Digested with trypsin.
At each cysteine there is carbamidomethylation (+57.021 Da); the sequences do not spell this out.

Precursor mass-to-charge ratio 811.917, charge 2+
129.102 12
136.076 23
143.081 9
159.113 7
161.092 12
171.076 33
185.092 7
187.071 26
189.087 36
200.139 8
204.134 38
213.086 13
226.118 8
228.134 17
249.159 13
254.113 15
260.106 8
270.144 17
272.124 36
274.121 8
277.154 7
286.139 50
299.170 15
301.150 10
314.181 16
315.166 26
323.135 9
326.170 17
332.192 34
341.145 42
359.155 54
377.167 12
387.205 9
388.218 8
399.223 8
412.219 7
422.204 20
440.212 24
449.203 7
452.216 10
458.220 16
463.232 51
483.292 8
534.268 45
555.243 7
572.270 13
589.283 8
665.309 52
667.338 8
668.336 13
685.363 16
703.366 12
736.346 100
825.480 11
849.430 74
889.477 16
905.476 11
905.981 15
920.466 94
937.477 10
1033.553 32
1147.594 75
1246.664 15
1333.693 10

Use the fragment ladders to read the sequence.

For the precursor at m/z 811.917 in charge state 2+, the neutral mass is 1621.819 Da.

Reading from the C-terminal end, the y series starts at water plus a proton (19.018):
y2 204.134: +185.116 = maybe G + K; order not shown
y3 332.192: +128.058 = Q
y4 463.232: +131.040 = M
y5 534.268: +71.036 = A
y6 665.309: +131.041 = M
y7 736.346: +71.037 = A
y8 849.430: +113.084 = L/I
y9 920.466: +71.036 = A
y10 1033.553: +113.087 = L/I
y11 1147.594: +114.041 = N
y12 1246.664: +99.070 = V
y13 1333.693: +87.029 = S
Delta mass, final y ion to intact peptide (MH+): 289.13 = an unassigned stretch

Starting from a proton (1.007), the b series reads from the N-terminus:
b2 189.087: +188.080 = maybe G + M, or S + T; order not shown
b4 377.167: +188.080 = maybe G + M, or S + T; order not shown
b(n) 703.366: +326.199 = an unassigned stretch

b 189.087 plus y 1333.693 differs from the neutral mass plus two protons by 101.05 = T

Putting the steps together: <gap 188.080>TSVNLALAMAMQ<gap 185.116>. This is not a full sequence. Leu and Ile weigh the same, so both are written L.

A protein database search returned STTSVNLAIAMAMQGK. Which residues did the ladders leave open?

Gap 188.080 -> ST (188.080)
Gap 185.116 -> GK (185.116)
Its calculated mass is 1621.817 Da, and the precursor gives 1621.819.

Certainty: 99%
Fragment annotation: 129.102 -> y1-H2O; 161.092 -> a2; 171.076 -> b2-H2O; 189.087 -> b2; 200.139 -> internal NL-CO; 204.134 -> y2; 228.134 -> internal NL; 260.106 -> internal MQ; 272.124 -> b3-H2O; 274.121 -> internal AMA; 299.170 -> internal NLA; 301.150 -> internal SVN; 314.181 -> y3-H2O; 315.166 -> y3-NH3; 332.192 -> y3; 359.155 -> b4-H2O; 377.167 -> b4; 387.205 -> internal AIAM; 458.220 -> b5-H2O; 463.232 -> y4; 534.268 -> y5; 572.270 -> b6-H2O; 665.309 -> y6; 703.366 -> b7; 736.346 -> y7; 849.430 -> y8; 920.466 -> y9; 1033.553 -> y10; 1147.594 -> y11; 1246.664 -> y12; 1333.693 -> y13